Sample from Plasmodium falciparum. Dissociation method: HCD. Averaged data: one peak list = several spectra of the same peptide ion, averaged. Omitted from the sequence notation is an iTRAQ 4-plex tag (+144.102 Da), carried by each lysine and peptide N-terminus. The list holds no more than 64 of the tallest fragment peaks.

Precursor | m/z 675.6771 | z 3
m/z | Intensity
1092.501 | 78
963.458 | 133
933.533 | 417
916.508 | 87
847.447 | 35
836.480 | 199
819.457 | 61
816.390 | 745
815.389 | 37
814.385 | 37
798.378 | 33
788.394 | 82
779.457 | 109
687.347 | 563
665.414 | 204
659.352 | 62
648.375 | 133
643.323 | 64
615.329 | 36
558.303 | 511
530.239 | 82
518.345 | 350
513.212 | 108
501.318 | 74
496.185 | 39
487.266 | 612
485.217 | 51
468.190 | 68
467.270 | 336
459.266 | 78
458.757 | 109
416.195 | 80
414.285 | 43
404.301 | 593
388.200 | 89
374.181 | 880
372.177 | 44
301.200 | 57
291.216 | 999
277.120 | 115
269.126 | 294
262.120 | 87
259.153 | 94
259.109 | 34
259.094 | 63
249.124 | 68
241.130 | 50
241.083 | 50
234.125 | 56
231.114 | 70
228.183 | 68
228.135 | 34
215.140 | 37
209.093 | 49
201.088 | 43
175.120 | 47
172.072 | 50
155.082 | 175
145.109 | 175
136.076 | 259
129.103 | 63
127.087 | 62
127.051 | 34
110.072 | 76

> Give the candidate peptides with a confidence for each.
NDIAEEFEPGNFNIK [near certain, 99%]

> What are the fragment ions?
127.087 internal-PG-CO | 145.109 cleaved tag | 155.082 internal-PG | 172.072 internal-GN | 201.088 internal-AE | 228.135 internal-NI | 234.125 internal-NF-CO | 241.083 internal-EE-H2O | 249.124 internal-EF-CO | 259.094 internal-EE | 259.109 internal-EF-H2O | 259.153 b1 | 262.120 internal-NF | 269.126 internal-PGN | 277.120 internal-EF | 291.216 y1 | 374.181 b2 | 404.301 y2 | 416.195 internal-PGNF | 458.757 y7-NH3²⁺ | 459.266 a3 | 467.270 y7²⁺ | 487.266 b3 | 501.318 y3-NH3 | 518.345 y3 | 530.239 internal-PGNFN | 558.303 b4 | 643.323 internal-PGNFNI | 659.352 a5 | 665.414 y4 | 687.347 b5 | 779.457 y5 | 788.394 a6 | 798.378 b6-H2O | 816.390 b6 | 819.457 y6-NH3 | 836.480 y6 | 916.508 y7-NH3 | 933.533 y7 | 963.458 b7 | 1092.501 b8

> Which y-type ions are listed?
y1, y2, y3, y4, y5, y6 and y7.

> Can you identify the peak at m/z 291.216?
The peak at m/z 291.216 is assigned to y1, which represents the last residue (K), charge 1+.

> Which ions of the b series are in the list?
b1, b2, b3, b4, b5, b6, b7 and b8.